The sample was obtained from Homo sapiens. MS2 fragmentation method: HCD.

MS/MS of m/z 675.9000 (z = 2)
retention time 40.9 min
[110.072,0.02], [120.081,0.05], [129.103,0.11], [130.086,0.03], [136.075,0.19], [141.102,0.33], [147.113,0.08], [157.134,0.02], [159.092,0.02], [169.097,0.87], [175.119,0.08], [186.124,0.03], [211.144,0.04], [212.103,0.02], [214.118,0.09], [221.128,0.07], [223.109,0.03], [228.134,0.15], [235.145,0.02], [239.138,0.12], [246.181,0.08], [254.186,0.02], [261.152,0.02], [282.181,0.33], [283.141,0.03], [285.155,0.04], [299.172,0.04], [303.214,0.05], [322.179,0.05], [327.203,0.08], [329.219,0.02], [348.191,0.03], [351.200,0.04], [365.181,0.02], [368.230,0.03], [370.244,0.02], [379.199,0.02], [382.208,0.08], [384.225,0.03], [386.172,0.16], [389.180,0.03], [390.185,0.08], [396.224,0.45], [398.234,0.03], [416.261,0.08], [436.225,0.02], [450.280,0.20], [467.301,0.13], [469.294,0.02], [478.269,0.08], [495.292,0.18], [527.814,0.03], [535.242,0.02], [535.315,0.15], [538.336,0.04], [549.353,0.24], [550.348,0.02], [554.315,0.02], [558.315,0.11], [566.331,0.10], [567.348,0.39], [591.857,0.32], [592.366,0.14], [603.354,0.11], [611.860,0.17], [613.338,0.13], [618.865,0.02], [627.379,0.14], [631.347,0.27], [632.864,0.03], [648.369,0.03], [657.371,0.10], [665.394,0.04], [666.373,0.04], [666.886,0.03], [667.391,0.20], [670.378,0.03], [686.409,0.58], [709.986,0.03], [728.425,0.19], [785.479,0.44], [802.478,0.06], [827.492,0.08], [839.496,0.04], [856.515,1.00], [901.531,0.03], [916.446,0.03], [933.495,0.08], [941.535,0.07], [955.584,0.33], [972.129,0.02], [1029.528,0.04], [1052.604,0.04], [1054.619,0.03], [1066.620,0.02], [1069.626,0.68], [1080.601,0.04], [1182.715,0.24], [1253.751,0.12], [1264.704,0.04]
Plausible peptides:
* PAINVAVHVFRK (0.90)
Precursor error: -5.7 ppm
Bonds covered: 11 of 11
Protein: Transthyretin (TTR, P02766)
Residues: 44-55
Measured neutral mass: 1349.785 Da
Annotation:
mz,ion
147.113,y1
303.214,y2
450.280,y3
549.353,y4
686.409,y5
785.479,y6
856.515,y7
955.584,y8
1069.626,y9
535.315,y9++
1182.715,y10
591.857,y10++
1253.751,y11
627.379,y11++
169.097,b2
282.181,b3
396.224,b4
495.292,b5
566.331,b6
665.394,b7
901.531,b9
129.103,y1-H2O
130.086,y1-NH3
839.496,y7-NH3
1052.604,y9-NH3
618.865,y11-NH3++
379.199,b4-NH3
478.269,b5-NH3
648.369,b7-NH3
141.102,a2
254.186,a3
368.230,a4
467.301,a5
538.336,a6
667.391,precursor-NH3++
186.124,int. NV-CO
214.118,int. NV
228.134,int. IN
285.155,int. NVA
299.172,int. AIN
327.203,int. INV
384.225,int. NVAV
110.072,Imm-H
120.081,Imm-F